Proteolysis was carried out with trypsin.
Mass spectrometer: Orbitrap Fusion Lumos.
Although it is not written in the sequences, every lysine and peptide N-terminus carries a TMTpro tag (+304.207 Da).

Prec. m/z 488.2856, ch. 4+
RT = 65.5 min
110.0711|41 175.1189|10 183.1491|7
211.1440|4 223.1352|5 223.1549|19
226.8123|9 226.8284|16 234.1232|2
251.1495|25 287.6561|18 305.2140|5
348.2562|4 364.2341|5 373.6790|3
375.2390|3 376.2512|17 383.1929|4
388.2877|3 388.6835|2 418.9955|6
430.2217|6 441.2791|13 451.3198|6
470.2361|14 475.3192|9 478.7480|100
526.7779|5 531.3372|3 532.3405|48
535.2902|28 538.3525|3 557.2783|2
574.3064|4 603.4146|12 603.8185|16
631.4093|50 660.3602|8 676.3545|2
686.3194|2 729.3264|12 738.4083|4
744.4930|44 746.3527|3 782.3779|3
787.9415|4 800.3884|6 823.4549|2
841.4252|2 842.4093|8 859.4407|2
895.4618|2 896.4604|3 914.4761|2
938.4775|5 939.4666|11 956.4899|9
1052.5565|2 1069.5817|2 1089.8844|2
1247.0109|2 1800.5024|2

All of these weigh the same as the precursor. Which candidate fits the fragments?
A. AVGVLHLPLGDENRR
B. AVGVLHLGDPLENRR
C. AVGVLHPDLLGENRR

Candidate A.

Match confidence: 99%
Fragment matches:
mz,ion
175.1189,y1
223.1352,y3 2+
574.3064,y4
287.6561,y4 2+
746.3527,y6
373.6790,y6 2+
859.4407,y7
430.2217,y7 2+
956.4899,y8
478.7480,y8 2+
1069.5817,y9
535.2902,y9 2+
603.8185,y10 2+
660.3602,y11 2+
738.4083,y13 2+
787.9415,y14 2+
376.2512,b1
475.3192,b2
532.3405,b3
631.4093,b4
744.4930,b5
441.2791,b6 2+
557.2783,y4-NH3
729.3264,y6-NH3
841.4252,y7-H2O
842.4093,y7-NH3
938.4775,y8-H2O
939.4666,y8-NH3
470.2361,y8-NH3 2+
1052.5565,y9-NH3
526.7779,y9-NH3 2+
348.2562,a1
603.4146,a4
183.1491,internal LP-CO
211.1440,internal LP
223.1549,internal LH-CO
251.1495,internal LH
364.2341,internal LHL
383.1929,internal PLGD
110.0711,imm. H
305.2140,tag ion